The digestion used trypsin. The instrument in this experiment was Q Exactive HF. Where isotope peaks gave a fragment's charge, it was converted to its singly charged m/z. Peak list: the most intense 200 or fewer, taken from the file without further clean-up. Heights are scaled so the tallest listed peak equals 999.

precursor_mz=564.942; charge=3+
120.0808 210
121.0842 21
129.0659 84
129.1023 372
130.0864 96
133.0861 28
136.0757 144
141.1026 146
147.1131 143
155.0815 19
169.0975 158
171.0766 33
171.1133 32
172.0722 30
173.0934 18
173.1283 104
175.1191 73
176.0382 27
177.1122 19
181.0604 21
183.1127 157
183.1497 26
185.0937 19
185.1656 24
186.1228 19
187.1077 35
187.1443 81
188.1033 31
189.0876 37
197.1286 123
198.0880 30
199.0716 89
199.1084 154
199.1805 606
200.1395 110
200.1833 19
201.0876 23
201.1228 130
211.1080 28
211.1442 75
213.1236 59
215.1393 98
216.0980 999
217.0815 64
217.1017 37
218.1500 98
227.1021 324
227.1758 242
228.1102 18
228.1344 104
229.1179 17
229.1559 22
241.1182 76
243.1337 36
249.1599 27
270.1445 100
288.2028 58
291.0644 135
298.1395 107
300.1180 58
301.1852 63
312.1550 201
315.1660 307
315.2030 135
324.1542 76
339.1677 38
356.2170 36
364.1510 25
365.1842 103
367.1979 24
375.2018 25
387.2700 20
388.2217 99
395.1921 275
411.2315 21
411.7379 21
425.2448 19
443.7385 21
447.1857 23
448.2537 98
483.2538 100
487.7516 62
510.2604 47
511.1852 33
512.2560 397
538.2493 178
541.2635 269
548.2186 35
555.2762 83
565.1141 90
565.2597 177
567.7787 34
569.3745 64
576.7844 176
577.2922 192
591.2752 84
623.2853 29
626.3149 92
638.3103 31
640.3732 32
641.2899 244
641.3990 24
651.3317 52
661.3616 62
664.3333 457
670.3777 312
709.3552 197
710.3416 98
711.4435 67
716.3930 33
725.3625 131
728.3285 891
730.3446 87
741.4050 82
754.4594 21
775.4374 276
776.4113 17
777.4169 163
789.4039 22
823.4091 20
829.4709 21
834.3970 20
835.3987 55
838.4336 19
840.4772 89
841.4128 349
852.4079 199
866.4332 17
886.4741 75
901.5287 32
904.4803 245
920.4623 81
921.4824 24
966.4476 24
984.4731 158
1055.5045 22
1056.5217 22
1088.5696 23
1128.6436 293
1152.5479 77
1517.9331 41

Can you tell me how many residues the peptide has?
Number of residues: 15.

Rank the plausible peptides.
1) TNVPEPAE(me)LSEFM(ox)AK: fairly confident, 90%

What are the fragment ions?
120.0808 immonium F, 121.0842 immonium F 13C, 129.1023 y1-H2O, 130.0864 y1-NH3, 141.1026 int(PA-CO), 147.1131 y1, 169.0975 int(PA), 188.1033 a2, 189.0876 int(SE-CO), 197.1286 int(VP), 198.0880 b2-H2O, 199.0716 b2-NH3, 199.1084 int(PE-CO), 200.1395 y2-H2O, 201.1228 y2-NH3, 216.0980 b2, 217.0815 int(SE), 217.1017 b2 13C, 218.1500 y2, 227.1021 int(PE), 298.1395 b3-NH3, 301.1852 y3-CH4SO, 312.1550 int(PAE(me)), 315.1660 b3, 324.1542 int(PEP), 364.1510 int(SEF), 365.1842 y3, 395.1921 b4-NH3, 448.2537 y4-CH4SO, 511.1852 int(SEFM(ox)), 512.2560 y4, 538.2493 int(PEPAE(me)), 541.2635 b5, 567.7787 y10-H2O++, 576.7844 y10++, 623.2853 y5-H2O, 638.3103 b6, 641.2899 y5, 651.3317 int(PEPAE(me)L), 664.3333 y6-CH4SO, 709.3552 b7, 728.3285 y6, 777.4169 y7-CH4SO, 823.4091 y7-H2O, 834.3970 b8-H2O, 841.4128 y7, 852.4079 b8, 966.4476 y8-H2O, 984.4731 y8, 1055.5045 y9, 1088.5696 y10-CH4SO, 1152.5479 y10

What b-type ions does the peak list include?
b2, b3, b5, b6, b7 and b8.

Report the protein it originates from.
Biotin carboxyl carrier protein of acetyl-CoA carboxylase 2, chloroplastic (BCCP2, Q9LLC1), residues 78 to 92 (shared; other genes: 1).

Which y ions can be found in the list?
y1, y2, y3, y4, y5, y6, y7, y8, y9 and y10.

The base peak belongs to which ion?
The peak at m/z 216.0980 is assigned to b2, which represents the first 2 residues (TN), charge 1+.